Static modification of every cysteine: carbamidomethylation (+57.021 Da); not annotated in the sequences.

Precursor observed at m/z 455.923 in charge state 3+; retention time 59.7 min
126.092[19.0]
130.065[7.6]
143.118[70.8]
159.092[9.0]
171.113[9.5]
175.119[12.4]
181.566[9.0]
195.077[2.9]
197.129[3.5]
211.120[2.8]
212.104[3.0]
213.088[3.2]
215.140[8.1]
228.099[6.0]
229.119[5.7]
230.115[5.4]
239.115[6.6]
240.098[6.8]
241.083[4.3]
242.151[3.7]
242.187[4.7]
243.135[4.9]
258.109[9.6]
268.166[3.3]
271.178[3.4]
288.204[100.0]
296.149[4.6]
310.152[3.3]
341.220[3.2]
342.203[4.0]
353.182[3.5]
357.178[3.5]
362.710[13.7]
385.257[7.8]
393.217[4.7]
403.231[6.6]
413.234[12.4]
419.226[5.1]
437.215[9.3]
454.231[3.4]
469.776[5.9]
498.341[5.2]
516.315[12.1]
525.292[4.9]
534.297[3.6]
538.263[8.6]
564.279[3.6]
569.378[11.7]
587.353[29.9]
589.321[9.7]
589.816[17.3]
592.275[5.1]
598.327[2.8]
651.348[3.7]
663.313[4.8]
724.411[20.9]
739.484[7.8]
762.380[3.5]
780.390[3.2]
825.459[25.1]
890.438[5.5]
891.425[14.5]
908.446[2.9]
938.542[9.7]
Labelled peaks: y1 +R (175.119) | y2 +I (288.204) | y3 +D (403.231) | y4 +L (516.315) | y5 +A (587.353) | y6 +H (724.411) | y6 2+ (362.710) | y7 +T (825.459) | y7 2+ (413.234) | y8 +I (938.542) | y8 2+ (469.776) | y9 2+ +E (534.297) | y10 2+ +Q (598.327) | b2 +GL (171.113) | y9-H2O 2+ (525.292) | y10-H2O 2+ (589.321) | y10-NH3 2+ (589.816) | b7-NH3 (762.380) | a2 (143.118) | a3 (271.178) | int. IT-H2O (197.129) | int. TH-CO (211.120) | int. IT (215.140) | int. LD (229.119) | int. QE-CO (230.115) | int. TH (239.115) | int. QE-H2O (240.098) | int. LQ (242.151) | int. EI (243.135) | int. QE (258.109) | int. THA (310.152) | int. LDI (342.203) | int. HALD (437.215)
Interpretation: GLQEITHALDIR
Match confidence: high
Other possibilities: none in contention
PTMs: none
Formula: C59H100N18O19
Theoretical neutral mass: 1364.7412 Da
Backbone bonds with an ion: 10 of 11
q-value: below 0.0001
Protein match: Clathrin coat assembly protein AP180B (YAP1802, P53309)
Protein positions: 37-48
Taxon: Saccharomyces cerevisiae
Neutral mass: 1364.747 Da
Residues whose order the peaks leave open: G1-L2

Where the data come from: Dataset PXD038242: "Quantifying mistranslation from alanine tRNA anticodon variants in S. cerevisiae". This sample is of Saccharomyces cerevisiae origin. The sample: material: cells; medium: medium lacking leucine and uracil. Enzymatic digestion was performed using trypsin. Mass spectrometer Orbitrap Eclipse, fragmentation HCD.